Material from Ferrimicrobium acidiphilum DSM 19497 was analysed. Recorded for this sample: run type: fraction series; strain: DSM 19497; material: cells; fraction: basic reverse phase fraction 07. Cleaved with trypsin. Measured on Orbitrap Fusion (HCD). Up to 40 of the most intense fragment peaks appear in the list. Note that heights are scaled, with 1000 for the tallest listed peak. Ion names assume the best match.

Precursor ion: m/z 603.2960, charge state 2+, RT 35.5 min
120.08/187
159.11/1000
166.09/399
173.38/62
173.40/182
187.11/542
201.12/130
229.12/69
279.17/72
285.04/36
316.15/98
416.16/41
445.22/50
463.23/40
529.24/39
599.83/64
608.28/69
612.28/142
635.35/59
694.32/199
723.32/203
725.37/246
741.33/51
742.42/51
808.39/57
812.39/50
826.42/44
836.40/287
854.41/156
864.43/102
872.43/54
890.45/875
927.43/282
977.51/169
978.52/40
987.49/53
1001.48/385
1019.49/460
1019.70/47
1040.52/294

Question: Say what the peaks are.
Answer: y1 +F = 166.09, y2 +L = 279.17, y5 +HYD = 694.32, y7 +PV = 890.45, y8 +E = 1019.49, b2 +SV = 187.11, b3 +E = 316.15, b7 = 812.39, b8 +D = 927.43, b9 +L = 1040.52, y7-H2O = 872.43, y8-H2O = 1001.48, a2 = 159.11, internal VE-CO = 201.12, internal VE = 229.12, internal HYD = 416.16, internal EPVH = 463.23, internal PVHYD = 612.28, internal PVHYDL = 725.37, F immonium = 120.08

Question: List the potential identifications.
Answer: SVEPVHYDLF (99%)

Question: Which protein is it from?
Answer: Aminopeptidase (pepN, A0A0D8FXE1), residues 12 to 21.

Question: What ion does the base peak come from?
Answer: For m/z 159.11, the assignment is a2: the first 2 residues (SV), charge 1+, minus CO.

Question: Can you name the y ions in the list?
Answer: y1, y2, y5, y7 and y8.